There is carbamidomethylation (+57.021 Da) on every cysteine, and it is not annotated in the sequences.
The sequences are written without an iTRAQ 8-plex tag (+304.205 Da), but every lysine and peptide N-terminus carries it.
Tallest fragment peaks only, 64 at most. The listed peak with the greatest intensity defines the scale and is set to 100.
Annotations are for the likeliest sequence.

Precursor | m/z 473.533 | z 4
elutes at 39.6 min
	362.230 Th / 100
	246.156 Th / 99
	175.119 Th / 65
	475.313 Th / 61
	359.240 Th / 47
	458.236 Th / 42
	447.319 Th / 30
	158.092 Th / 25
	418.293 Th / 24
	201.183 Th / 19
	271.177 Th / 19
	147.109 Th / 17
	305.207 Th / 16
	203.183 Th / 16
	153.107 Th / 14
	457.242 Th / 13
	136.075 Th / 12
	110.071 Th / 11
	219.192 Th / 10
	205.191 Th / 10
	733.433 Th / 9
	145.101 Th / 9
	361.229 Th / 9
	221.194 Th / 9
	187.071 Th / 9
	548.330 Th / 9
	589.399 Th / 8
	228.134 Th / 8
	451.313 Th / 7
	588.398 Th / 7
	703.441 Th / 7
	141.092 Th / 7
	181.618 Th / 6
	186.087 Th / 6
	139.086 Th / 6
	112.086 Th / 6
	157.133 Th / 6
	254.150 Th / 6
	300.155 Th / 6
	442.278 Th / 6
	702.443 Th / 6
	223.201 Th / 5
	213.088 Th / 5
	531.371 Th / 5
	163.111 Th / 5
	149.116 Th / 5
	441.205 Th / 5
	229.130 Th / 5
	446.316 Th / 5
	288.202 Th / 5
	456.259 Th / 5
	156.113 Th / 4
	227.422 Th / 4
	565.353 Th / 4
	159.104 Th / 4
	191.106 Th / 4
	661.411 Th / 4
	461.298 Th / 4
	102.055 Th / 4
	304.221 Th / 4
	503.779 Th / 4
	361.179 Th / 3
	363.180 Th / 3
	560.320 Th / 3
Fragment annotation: y1 (175.12) | y2 (246.16) | y3 (361.18) | y4 (458.24) | b1 (362.23) | b2 (475.31) | b3 (588.40) | b4 (702.44) | y1-NH3 (158.09) | y2-NH3 (229.13) | y4-NH3 (441.21) | a2 (447.32) | NA internal (186.09) | DA internal (187.07) | DP internal (213.09) | IN internal (228.13) | KD internal (548.33) | IKD internal (661.41) | imm. R-NH3 (112.09)
Proposed peptide: GIINAIKDPDAR (0.99)
Modified residues: only the fixed ones | Elemental formula: C69[13C]14H143N23[15N]2O24 | Intensity explained: 55% | Protein match: NADH dehydrogenase [ubiquinone] 1 alpha subcomplex subunit 9, mitochondrial (NDUFA9, A0A8C2QSR2) | Observed mass: 1890.103 Da

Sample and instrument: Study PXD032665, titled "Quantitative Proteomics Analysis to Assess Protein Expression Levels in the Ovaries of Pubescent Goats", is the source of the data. Sample source (organism): Capra hircus. The peptides come from proteins digested with trypsin. Note that the instrument was Q Exactive HF.